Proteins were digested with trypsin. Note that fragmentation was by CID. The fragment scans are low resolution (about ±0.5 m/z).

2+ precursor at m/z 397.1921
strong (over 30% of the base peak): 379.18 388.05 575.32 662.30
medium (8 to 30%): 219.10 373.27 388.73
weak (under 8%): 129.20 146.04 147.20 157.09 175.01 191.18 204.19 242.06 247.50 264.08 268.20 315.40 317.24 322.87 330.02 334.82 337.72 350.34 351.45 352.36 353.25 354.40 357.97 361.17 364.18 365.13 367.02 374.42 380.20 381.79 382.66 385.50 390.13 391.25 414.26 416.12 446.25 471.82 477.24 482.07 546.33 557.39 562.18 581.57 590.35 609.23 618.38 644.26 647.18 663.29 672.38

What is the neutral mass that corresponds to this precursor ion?
It comes to 792.370 Da, via (m/z − 1.00728) × 2.

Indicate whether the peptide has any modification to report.
The answer is no.

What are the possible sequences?
MSEELGK
Estimated confidence: very high
Alternatives: nothing close

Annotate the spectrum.
662.30: y6
388.05: precursor-H2O^2+
575.32: y5
219.10: b2
191.18: a2
446.25: y4
644.26: y6-H2O
317.24: y3
557.39: y5-H2O
204.19: y2
663.29: y6 M+1